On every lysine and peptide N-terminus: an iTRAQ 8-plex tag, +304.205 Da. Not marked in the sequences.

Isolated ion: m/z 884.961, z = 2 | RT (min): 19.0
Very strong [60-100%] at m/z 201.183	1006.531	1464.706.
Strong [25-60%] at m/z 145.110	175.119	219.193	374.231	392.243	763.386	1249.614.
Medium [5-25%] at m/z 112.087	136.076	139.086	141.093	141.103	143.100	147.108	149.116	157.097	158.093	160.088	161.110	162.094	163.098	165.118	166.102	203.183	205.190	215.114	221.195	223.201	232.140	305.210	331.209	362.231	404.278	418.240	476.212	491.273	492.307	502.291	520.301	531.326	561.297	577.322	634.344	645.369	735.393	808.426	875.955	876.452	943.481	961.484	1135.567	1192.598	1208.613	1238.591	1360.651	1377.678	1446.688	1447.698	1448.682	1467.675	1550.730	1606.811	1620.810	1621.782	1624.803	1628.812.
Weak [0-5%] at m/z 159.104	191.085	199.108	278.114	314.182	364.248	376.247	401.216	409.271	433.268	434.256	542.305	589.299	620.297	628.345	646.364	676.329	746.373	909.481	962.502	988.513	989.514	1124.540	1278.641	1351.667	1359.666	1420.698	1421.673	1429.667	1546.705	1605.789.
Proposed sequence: SQGGEPTYNISVGR (0.99)
Modified residues: only the fixed ones; Calculated mass: 1767.9058 Da; Intensity explained: 49%; Bond coverage: 13 of 13; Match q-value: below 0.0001; Neutral mass: 1767.907 Da; Order not fixed by the main ion series: none
Annotation:
112.09 Imm-R-17
136.08 Imm-Y
157.10 internal-VG
158.09 y1-17
175.12 y1
199.11 internal-PT
215.11 y2-17
232.14 y2
278.11 internal-YN
305.21 intact tag
314.18 y3-17
331.21 y3
364.25 a1
392.24 b1
401.22 y4-17
418.24 y4
476.21 internal-PTYN
492.31 a2
502.29 b2-18
520.30 b2
531.33 y5
577.32 b3
589.30 internal-PTYNI
628.35 y6-17
634.34 b4
645.37 y6
676.33 internal-PTYNIS
735.39 a5
746.37 b5-17
763.39 b5
808.43 y7
875.96 precursor-18^2
876.45 precursor-17^2
909.48 y8
943.48 b7-18
961.48 b7
988.51 y9-18
989.51 y9-17
1006.53 y9
1124.54 b8
1135.57 y10
1192.60 y11
1238.59 b9
1249.61 y12
1351.67 b10
1359.67 y13-18
1360.65 y13-17
1377.68 y13
1420.70 b11-18
1421.67 b11-17

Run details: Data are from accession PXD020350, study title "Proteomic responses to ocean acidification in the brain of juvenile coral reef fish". Organism: Acanthochromis polyacanthus. Conditions of this sample: material: whole brain; time: juvenile, 5 weeks old; extract: protein, tryptic peptides, SCX fractionated; mixed channels: control and elevated CO2 (short-term, long-term, inter-generational) for sensitive and tolerant parental phenotypes. Protein cleavage by trypsin. The peptides were measured on Q Exactive HF.